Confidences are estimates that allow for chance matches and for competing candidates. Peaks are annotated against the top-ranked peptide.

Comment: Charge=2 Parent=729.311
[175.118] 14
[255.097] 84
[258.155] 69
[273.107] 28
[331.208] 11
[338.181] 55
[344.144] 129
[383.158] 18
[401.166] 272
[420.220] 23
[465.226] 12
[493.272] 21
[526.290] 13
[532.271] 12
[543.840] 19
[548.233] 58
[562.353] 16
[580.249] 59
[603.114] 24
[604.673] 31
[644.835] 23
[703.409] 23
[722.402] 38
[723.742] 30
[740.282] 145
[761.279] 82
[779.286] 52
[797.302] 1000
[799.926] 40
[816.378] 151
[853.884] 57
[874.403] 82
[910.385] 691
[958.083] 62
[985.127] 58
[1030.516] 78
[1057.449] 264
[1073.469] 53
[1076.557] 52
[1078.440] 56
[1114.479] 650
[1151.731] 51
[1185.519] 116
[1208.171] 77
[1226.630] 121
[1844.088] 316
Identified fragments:
- 175.12: y1+
- 420.22: y4+
- 580.25: y5+
- 740.28: y6+
- 797.30: y7+
- 910.39: y8+
- 1057.45: y9+
- 1114.48: y10+
- 1185.52: y11+
- 273.11: b2+
- 344.14: b3+
- 401.17: b4+
- 548.23: b5+
- 258.16: y2-H2O+
- 779.29: y7-H2O+
- 255.10: b2-H2O+
- 383.16: b4-H2O+
Proposed peptide: [Acetyl]-TEAGFLGC[Carbamidomethyl]C[Carbamidomethyl]GSTR
Est. probability: 0.99
Share of listed intensity explained: 69%
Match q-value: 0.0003
Precursor neutral mass: 1456.607 Da
Order taken from the database: T1-E2, G10-T12

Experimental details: The sample was prepared from Physcomitrium patens. The enzyme used for digestion was trypsin. Mass spectrometer: LTQ Orbitrap Velos.